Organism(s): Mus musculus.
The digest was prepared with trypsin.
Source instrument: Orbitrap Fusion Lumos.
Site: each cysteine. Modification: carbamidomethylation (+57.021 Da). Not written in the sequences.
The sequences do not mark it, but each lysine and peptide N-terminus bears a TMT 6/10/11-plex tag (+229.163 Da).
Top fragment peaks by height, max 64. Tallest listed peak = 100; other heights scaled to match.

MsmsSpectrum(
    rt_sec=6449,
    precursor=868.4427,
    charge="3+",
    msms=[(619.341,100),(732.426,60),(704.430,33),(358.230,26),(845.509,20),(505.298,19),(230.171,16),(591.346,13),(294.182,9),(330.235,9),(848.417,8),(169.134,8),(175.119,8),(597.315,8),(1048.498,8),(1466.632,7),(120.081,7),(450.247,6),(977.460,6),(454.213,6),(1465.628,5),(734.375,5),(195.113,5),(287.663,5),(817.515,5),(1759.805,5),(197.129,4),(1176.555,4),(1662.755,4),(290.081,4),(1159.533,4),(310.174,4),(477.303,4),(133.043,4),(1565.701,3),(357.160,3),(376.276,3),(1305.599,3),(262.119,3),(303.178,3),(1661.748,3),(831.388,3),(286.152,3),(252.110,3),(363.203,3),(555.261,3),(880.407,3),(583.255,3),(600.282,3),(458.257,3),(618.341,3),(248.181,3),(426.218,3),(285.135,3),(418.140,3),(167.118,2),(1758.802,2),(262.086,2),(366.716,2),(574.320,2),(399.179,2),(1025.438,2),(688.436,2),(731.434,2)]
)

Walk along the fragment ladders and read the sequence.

Given a precursor m/z of 868.4427 and a charge of 3+, the neutral mass equals 2602.306 Da.

y-ion series, C-terminus onward, starting at 19.018 (water plus a proton):
y1 175.119: +156.101 = R
y2 303.178: +128.059 = Q
y3 450.247: +147.069 = F
y4 597.315: +147.068 = F
y5 734.375: +137.060 = H
y6 848.417: +114.042 = N
y7 977.460: +129.043 = E
y8 1048.498: +71.038 = A
y9 1176.555: +128.057 = Q
y10 1305.599: +129.044 = E
y11 1465.628: +160.029 = C(+57.02)
y13 1661.748: +196.120 = a gap that fits P + V (order open)
y14 1758.802: +97.054 = P
What remains between the final y ion and the whole peptide (MH+)? 844.51 = unidentified residues

Take a proton (1.007) as the start and read the b series from the N-terminus:
b1 358.230: +357.223 = Q with the terminal +229.16
b2 505.298: +147.068 = F
b3 619.341: +114.043 = N
b4 732.426: +113.085 = L/I
b5 845.509: +113.083 = L/I

What the steps support is QFNLLP{196.120}CEQAENHFFQR; they leave the rest open. Any L could be I.

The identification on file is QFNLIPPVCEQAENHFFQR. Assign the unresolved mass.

The gap of 196.120 is PV, calculated 196.121.
Peptide mass: 2602.295 Da (calculated).

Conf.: near certain
Ion assignments:
imm. F 120.081
imm. C(cam) 133.043
int(PP-28) 167.118
int(PV-28) 169.134
y1 175.119
int(PP) 195.113
int(PV) 197.129
whole tag 230.171
int(NH) 252.110
int(CE-28) 262.086
int(FN) 262.119
int(HF) 285.135
y2-17 286.152
int(CE) 290.081
int(PPV) 294.182
y2 303.178
a1 330.235
int(PVC) 357.160
b1 358.230
int(NHF) 399.179
int(CEQ) 418.140
y3 450.247
int(PPVC) 454.213
a2 477.303
b2 505.298
int(PPVCE) 583.255
a3 591.346
y4 597.315
b3 619.341
a4 704.430
b4 732.426
y5 734.375
a5 817.515
b5 845.509
y6 848.417
y7 977.460
y8 1048.498
y9-17 1159.533
y9 1176.555
y10 1305.599
y11 1465.628
y11 isotope 1466.632
y13 1661.748
y13 isotope 1662.755
y14 1758.802
y14 isotope 1759.805